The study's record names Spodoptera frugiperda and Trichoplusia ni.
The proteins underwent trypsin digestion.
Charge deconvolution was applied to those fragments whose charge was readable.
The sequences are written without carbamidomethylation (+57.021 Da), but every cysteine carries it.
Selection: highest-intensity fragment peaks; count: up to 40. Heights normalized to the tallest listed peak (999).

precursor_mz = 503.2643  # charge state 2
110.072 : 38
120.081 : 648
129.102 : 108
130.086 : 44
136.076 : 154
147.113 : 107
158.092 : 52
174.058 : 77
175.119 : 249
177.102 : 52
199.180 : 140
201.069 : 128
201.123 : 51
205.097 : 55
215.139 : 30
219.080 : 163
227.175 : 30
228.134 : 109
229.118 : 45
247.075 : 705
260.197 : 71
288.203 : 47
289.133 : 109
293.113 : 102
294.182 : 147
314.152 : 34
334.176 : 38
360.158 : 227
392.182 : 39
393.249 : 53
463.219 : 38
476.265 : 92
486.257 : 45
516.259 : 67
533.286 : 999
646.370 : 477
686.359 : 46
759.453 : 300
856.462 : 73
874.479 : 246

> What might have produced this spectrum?
* MDLIGGLMR	99%

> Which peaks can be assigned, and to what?
y1-NH3: 158.092
y1: 175.119
internal LI-CO: 199.180
internal DL-CO: 201.123
a2: 219.080
internal LI: 227.175
internal IGG: 228.134
internal DL: 229.118
b2: 247.075
y2-NH3: 289.133
b3: 360.158
y4: 476.265
y5-NH3: 516.259
y5: 533.286
y6: 646.370
y7: 759.453
y8-H2O: 856.462
y8: 874.479

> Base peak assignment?
The signal at m/z 533.286 corresponds to y5, namely the last 5 residues (GGLMR), charge 1+.

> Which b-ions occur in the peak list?
b2 and b3.